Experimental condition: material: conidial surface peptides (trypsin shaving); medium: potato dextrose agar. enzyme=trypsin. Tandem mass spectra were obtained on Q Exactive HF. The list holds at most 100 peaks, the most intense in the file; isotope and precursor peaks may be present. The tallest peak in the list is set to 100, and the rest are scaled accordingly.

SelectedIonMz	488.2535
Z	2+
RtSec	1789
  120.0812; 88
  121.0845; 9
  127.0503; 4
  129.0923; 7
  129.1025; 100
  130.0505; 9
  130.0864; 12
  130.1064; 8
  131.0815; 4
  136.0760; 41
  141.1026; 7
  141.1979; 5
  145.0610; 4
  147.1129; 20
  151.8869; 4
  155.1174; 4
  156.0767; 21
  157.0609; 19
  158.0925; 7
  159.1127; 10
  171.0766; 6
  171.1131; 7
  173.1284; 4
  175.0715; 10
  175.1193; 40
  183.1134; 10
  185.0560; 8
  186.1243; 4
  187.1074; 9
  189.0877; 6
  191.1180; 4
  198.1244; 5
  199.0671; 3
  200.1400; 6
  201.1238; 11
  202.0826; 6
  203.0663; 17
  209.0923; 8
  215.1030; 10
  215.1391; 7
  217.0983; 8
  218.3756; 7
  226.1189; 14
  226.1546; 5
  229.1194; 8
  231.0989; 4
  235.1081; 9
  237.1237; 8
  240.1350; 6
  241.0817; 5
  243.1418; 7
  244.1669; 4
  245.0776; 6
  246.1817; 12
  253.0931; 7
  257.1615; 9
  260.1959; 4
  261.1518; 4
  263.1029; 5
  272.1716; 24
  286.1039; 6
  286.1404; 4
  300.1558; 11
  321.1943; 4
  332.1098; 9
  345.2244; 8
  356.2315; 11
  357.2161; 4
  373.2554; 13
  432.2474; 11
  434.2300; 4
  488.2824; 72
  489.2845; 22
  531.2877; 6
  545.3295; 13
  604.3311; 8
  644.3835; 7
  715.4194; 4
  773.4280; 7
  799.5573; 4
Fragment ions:
  129.1025 y1-H2O
  130.0864 y1-NH3
  130.1064 y1-H2O isotope
  147.1129 y1
  175.0715 a2
  185.0560 b2-H2O
  203.0663 b2
  246.1817 y2
  332.1098 b3
  357.2161 y3-H2O
  432.2474 y4
  545.3295 y5
Best candidate: SDEVIGEVK, 90%
Modified residues: none | Monoisotopic mass: 974.4920 Da | Error: +0.4 ppm | Share of listed intensity explained: 24% | Precursor neutral mass: 974.492 Da | Order taken from the database: S1-D2, G6-E7